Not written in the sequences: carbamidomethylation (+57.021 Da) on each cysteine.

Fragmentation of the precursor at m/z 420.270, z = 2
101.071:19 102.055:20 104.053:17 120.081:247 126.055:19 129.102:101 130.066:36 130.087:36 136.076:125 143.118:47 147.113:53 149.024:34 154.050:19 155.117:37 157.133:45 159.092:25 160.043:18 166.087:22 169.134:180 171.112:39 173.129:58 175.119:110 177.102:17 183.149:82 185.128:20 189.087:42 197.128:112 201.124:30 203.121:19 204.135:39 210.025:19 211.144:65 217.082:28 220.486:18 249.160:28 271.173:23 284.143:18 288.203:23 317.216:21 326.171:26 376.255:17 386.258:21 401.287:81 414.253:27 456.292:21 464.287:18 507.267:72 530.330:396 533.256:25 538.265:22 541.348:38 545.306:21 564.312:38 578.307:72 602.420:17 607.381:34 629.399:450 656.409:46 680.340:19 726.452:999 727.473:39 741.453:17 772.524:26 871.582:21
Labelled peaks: 726.452 = y6+, 629.399 = y5+, 530.330 = y4+, 169.134 = internal PV-CO, 197.128 = internal PV, 175.119 = y1+, 183.149 = a2+, 401.287 = y3+, 211.144 = b2+, 326.171 = internal PVE, 288.203 = y2+, 102.055 = immonium E
Call: LPVELLR 99%
Theoretical neutral mass: 838.5276 Da; Backbone bonds with an ion: 6 of 6; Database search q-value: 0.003; Measured neutral mass: 838.525 Da

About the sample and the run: Proteins were subjected to digestion with trypsin. Fragments with a clear isotope pattern were recalculated as singly charged ions.